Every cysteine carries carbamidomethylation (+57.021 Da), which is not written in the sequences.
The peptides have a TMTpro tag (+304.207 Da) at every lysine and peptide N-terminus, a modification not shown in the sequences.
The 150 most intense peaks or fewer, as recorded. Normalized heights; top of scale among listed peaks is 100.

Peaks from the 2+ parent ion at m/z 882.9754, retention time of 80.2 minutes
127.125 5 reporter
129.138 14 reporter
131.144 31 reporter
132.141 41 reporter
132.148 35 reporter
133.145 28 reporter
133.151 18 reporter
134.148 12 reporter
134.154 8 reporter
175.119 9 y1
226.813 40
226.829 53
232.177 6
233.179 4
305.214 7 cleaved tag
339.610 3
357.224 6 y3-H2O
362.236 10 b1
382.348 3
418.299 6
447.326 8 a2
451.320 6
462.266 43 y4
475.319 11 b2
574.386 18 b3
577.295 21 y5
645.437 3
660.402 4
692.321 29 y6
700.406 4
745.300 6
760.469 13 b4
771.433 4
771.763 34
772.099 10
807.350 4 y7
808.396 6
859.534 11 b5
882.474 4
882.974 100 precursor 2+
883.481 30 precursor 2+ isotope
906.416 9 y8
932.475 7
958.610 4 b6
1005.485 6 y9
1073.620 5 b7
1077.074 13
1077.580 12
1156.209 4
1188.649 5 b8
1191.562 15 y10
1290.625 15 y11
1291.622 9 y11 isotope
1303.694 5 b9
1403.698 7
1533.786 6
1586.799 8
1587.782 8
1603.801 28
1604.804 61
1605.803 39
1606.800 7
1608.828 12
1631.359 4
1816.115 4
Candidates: {"GIVWVVDDDSSIR": "firm, 99%"}
Mods: only the fixed ones
Formula: C72[13C]7H126N18[15N]2O25
Mass error: -0.9 ppm
Neutral mass: 1763.936 Da

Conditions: Proteolytic enzyme: trypsin. Spectra were acquired on Orbitrap Fusion Lumos.